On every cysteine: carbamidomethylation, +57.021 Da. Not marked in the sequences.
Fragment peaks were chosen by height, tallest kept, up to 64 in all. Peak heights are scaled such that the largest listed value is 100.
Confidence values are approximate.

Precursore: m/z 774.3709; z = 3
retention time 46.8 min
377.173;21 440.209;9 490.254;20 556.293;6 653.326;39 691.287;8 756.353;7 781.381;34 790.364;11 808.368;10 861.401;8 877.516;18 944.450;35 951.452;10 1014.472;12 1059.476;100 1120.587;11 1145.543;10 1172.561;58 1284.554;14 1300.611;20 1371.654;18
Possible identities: {"YTDESLVAAAQLS[+27.9949]YQYISDR": "90%"}
PTMs: formylation on S13
Elemental formula: C102H153N25O37
Theoretical neutral mass: 2320.0859 Da
Explained intensity: 80%
Bond coverage: 10 of 19
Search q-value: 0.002
Protein: Chaperone protein ClpC1, chloroplastic (CLPC1, Q9FI56)
Position in protein: 460-479
Precursor neutral mass: 2320.091 Da
Residues whose order the peaks leave open: Y1-V7, S18-R20
Fragment ions: y3 = 377.173, y4 = 490.254, y5 = 653.326, y6 = 781.381, y7 = 944.450, y8 = 1059.476, y9 = 1172.561, y10 = 1300.611, y11 = 1371.654, b7 = 808.368, b6-H2O = 691.287, b7-H2O = 790.364, b8-H2O = 861.401

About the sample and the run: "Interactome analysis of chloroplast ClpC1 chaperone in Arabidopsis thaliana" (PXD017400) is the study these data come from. The sample was obtained from Arabidopsis thaliana. The sample: material: rosette leaf, StrepTactin affinity eluate. The peptides result from digestion with trypsin. Instrument = Q Exactive.